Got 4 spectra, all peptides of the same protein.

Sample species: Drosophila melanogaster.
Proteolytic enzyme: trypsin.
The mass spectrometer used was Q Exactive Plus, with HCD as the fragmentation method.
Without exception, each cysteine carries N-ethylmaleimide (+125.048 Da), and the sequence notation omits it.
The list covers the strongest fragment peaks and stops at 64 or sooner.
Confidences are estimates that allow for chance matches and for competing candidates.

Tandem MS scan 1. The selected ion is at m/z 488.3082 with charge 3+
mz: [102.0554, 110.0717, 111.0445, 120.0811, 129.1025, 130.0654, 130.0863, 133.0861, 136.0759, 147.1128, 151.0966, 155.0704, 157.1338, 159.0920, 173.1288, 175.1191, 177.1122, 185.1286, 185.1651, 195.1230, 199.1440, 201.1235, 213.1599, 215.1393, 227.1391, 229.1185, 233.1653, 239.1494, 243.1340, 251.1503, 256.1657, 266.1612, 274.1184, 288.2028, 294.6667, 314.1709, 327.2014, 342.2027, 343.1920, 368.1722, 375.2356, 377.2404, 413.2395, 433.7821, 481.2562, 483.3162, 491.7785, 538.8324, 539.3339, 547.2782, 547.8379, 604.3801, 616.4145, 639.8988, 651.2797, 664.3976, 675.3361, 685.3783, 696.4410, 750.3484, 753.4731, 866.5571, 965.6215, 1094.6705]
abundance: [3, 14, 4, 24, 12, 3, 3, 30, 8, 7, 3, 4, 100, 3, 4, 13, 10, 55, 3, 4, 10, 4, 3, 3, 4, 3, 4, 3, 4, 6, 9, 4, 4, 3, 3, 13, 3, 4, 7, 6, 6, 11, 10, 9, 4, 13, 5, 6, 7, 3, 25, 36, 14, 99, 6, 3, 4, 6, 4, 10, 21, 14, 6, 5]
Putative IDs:
1) ALALEVIHKLVTR, probability 99%
Matched peaks:
immonium E 102.0554
immonium H 110.0717
a2 157.1338
int VT-CO 173.1288
y1 175.1191
b2 185.1286
int VI-CO 185.1651
int VT 201.1235
int VI 213.1599
int LE-CO 215.1393
int EV 229.1185
int LE 243.1340
int IH 251.1503
b3 256.1657
int HK 266.1612
int ALE 314.1709
int LEV 342.2027
y3 375.2356
y6++ 377.2404
int ALEV 413.2395
y7++ 433.7821
y8++ 483.3162
y9-H2O++ 538.8324
y9-H2O++ 13C 539.3339
y9++ 547.8379
y10++ 604.3801
y5 616.4145
y11++ 639.8988
y12++ 696.4410
y6 753.4731
y7 866.5571
y8 965.6215
y9 1094.6705

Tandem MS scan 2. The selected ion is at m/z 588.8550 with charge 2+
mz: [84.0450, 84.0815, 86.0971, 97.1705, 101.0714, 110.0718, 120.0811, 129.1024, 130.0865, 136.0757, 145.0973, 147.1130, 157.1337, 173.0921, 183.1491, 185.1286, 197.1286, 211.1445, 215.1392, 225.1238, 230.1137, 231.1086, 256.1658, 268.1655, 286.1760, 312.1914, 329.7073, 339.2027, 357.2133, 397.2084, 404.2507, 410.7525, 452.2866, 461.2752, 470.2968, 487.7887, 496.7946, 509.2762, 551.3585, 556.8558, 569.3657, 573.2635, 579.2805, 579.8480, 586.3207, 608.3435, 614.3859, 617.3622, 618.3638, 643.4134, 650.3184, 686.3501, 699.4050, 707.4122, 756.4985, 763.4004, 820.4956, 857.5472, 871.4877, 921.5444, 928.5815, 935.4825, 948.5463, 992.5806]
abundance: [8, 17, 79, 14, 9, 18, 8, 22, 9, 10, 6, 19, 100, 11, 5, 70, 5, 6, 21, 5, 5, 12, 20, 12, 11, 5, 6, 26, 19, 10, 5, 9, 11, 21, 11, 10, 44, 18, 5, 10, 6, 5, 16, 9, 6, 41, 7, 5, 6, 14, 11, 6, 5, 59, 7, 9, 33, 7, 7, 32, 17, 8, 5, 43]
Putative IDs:
1) AIATLVVSM(ox)KK, probability 99%
Matched peaks:
immonium K-NH3 84.0815
immonium L/I 86.0971
y1-H2O 129.1024
y1-NH3 130.0865
int AT-CO 145.0973
y1 147.1130
a2 157.1337
int AT 173.0921
b2 185.1286
int TL-H2O 197.1286
int TL 215.1392
b3 256.1658
int IAT-H2O 268.1655
int IAT 286.1760
b4-H2O 339.2027
b4 357.2133
y7++ 410.7525
b5-H2O 452.2866
y8++ 461.2752
b5 470.2968
y9-H2O++ 487.7887
y9++ 496.7946
y4 509.2762
b6-H2O 551.3585
precursor-CH4SO++ 556.8558
b6 569.3657
precursor-H2O++ 579.8480
y5 608.3435
y6-CH4SO 643.4134
y6 707.4122
y7-CH4SO 756.4985
y7 820.4956
y8-CH4SO 857.5472
y8 921.5444
y9-CH4SO 928.5815
y9 992.5806

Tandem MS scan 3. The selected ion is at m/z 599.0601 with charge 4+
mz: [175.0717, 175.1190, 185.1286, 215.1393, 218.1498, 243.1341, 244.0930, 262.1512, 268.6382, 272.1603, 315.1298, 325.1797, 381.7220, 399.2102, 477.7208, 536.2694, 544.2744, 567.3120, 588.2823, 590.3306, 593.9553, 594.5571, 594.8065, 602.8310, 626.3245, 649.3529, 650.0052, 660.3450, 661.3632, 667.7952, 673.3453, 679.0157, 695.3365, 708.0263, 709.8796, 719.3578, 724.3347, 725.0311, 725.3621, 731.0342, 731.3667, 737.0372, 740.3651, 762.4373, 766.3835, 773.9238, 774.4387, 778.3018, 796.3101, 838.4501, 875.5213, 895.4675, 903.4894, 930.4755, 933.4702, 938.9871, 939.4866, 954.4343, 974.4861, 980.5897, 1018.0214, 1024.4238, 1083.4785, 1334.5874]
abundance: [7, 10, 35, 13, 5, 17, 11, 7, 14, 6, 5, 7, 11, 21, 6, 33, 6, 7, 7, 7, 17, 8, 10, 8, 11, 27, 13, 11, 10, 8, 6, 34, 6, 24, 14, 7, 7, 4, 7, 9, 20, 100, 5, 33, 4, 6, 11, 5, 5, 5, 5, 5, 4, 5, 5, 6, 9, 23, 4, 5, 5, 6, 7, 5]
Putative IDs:
1) ALSSSASNEKVDASGNILIHHSR, probability 99%
Matched peaks:
int SS 175.0717
y1 175.1190
b2 185.1286
int NE 244.0930
y2 262.1512
y4++ 268.6382
b3 272.1603
y5++ 325.1797
y6++ 381.7220
y3 399.2102
y4 536.2694
y10++ 567.3120
precursor-H2O++++ 594.5571
precursor-NH3++++ 594.8065
y11++ 602.8310
y17+++ 626.3245
y5 649.3529
y18+++ 650.0052
y12++ 660.3450
y19+++ 679.0157
y20+++ 708.0263
y13++ 709.8796
y21+++ 737.0372
y6 762.4373
y14++ 773.9238
y15++ 838.4501
y7 875.5213
y16++ 895.4675
y17-NH3++ 930.4755
y17++ 938.9871
y17++ 13C 939.4866
y19++ 1018.0214
Apparently also in the isolation window: EHGDEVEVELAETGKR [z=3] - y6 661.3632, b7 796.3101, y8 903.4894, b9 1024.4238

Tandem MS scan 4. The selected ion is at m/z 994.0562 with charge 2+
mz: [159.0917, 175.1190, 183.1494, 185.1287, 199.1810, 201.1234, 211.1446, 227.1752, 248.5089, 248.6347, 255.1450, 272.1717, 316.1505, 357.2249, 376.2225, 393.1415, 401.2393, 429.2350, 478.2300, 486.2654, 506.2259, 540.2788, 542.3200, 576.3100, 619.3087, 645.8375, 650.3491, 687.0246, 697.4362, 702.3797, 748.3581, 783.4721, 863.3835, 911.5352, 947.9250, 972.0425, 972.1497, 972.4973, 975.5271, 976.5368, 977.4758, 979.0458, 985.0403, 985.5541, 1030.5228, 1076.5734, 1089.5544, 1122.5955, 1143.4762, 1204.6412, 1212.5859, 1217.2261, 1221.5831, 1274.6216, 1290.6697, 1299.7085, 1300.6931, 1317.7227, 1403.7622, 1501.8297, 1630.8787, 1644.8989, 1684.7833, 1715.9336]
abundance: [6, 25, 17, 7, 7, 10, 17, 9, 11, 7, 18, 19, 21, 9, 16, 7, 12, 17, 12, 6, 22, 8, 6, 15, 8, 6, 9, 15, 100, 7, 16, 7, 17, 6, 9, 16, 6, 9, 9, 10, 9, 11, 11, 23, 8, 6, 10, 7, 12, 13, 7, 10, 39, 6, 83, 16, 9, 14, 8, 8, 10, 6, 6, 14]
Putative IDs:
1) SLREALLQYTDLLQAPR, probability 99%
Matched peaks:
y1 175.1190
int AL 185.1287
int LL-CO 199.1810
b2 201.1234
int LL 227.1752
y2-NH3 255.1450
y2 272.1717
b3 357.2249
b4 486.2654
b5-NH3 540.2788
b11++ 645.8375
y6 697.4362
b12++ 702.3797
b7 783.4721
b8 911.5352
precursor-H2O++ 985.0403
y9 1076.5734
y10 1204.6412
b11 1290.6697
y11-H2O 1299.7085
y11-NH3 1300.6931
y11 1317.7227
b12 1403.7622
y13 1501.8297
y14 1630.8787
b14 1644.8989
b15 1715.9336

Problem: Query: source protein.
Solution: Protein MON2 homolog (mon2, Q9VLT1).